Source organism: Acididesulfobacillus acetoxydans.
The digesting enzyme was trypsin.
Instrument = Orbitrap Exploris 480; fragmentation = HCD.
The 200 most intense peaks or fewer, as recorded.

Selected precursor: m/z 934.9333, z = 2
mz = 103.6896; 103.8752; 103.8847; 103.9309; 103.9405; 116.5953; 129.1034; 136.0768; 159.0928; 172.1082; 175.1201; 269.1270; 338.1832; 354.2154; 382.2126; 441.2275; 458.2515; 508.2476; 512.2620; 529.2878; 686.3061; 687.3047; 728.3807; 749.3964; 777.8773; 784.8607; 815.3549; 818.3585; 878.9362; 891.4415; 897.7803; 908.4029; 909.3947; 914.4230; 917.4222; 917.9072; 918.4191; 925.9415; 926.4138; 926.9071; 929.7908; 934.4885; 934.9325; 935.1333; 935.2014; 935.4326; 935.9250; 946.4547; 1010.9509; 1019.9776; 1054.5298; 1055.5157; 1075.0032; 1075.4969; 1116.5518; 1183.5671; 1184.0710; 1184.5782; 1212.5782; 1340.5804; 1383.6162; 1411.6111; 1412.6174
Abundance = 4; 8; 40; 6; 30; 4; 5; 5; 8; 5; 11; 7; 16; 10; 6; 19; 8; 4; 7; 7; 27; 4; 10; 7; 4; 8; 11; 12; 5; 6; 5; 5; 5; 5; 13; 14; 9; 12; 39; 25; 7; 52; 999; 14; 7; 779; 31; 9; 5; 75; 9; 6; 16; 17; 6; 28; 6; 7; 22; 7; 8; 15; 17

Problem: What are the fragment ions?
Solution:
mz,ion
136.0768,imm. Y
159.0928,imm. W
175.1201,y1
441.2275,y3-NH3
458.2515,y3
512.2620,y4-NH3
529.2878,y4
686.3061,b5
687.3047,b5 13C
728.3807,y6
784.8607,y12²⁺
815.3549,b6
891.4415,y7
925.9415,precursor-H2O²⁺
926.4138,precursor-NH3²⁺
926.9071,precursor-NH3²⁺ 13C
934.9325,precursor²⁺
935.4326,precursor²⁺ 13C
1054.5298,y8
1183.5671,y9
1184.5782,y9 13C
1340.5804,b10
1383.6162,a11
1411.6111,b11
1412.6174,y11

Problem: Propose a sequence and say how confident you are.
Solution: WNRNDEYYAQAPWR
Match confidence: 99%
Another precursor seems to contribute: GGPGLGSIQPGQSDYFQAVKGGGHGDYR [z=3] - b4 269.1270, y2 338.1832, b5 382.2126, y8 818.3585, y9 946.4547